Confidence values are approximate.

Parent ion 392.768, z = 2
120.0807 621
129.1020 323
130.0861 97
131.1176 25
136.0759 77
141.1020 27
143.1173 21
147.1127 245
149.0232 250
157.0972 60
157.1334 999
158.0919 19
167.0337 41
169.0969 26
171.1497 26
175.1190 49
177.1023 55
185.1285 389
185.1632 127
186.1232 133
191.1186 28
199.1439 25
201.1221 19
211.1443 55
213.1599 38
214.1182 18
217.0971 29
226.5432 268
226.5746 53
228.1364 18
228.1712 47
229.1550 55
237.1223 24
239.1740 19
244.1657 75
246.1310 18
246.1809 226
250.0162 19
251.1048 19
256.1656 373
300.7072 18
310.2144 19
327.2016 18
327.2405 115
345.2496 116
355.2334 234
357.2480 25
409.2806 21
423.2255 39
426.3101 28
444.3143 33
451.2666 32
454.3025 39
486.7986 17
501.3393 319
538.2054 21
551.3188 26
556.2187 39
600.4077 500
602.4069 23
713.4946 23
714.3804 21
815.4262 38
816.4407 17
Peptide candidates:
1) ALVGVVVK, 99%
Modified residues: none | Matched intensity: 65% | Bonds covered: 7 of 7 | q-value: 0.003 | Peptide ends: one end was not made by the enzyme
Ions assigned:
147.1127  y1
246.1809  y2
345.2496  y3
444.3143  y4
501.3393  y5
600.4077  y6
300.7072  y6^2+
713.4946  y7
357.2480  y7^2+
185.1285  b2
129.1020  y1-18
130.0861  y1-17
228.1712  y2-18
229.1550  y2-17
327.2405  y3-18
426.3101  y4-18
157.1334  a2
157.0972  internal VG
171.1497  internal VV-28
185.1632  internal LV-28
199.1439  internal VV
213.1599  internal LV
256.1656  internal VGV
355.2334  internal VGVV

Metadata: The analysed material came from Fervidobacterium changbaicum. Sample conditions: strain: CBS-1; genome: CP026721. Peptides were generated by digestion with trypsin. Acquisition was done on Orbitrap Exploris 480.